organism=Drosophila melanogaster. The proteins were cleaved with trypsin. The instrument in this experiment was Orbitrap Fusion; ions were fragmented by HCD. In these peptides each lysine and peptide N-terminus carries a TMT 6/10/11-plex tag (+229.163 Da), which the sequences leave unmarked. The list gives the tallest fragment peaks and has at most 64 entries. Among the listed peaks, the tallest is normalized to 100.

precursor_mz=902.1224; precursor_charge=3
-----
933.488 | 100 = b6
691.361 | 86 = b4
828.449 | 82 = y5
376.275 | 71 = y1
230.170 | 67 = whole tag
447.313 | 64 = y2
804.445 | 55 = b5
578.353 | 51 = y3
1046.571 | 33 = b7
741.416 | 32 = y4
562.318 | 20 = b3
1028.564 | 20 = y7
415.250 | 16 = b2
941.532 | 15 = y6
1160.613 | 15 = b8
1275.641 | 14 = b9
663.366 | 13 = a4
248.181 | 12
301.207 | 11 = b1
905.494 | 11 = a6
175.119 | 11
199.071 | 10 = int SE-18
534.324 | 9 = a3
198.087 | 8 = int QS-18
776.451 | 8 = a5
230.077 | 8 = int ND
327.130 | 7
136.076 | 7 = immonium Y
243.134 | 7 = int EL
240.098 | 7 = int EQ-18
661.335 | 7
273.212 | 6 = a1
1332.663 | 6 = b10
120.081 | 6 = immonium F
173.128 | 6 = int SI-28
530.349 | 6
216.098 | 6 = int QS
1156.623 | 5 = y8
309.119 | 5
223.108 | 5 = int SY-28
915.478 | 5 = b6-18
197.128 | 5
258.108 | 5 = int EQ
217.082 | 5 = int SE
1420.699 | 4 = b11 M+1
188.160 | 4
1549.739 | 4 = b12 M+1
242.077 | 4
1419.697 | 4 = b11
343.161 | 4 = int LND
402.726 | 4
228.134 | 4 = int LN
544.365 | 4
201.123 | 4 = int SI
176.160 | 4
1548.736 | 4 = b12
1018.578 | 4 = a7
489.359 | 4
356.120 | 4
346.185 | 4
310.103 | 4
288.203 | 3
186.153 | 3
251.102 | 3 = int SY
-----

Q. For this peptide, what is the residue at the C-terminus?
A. It is lysine (K).

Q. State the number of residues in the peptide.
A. Number of residues: 20.

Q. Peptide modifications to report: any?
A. No, nothing to report.

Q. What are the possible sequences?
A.
1) ANFELELNDGSEQSISYMAK, high, 99%

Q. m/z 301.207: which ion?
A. The ion b1 accounts for m/z 301.207: the first residue (A), charge 1+.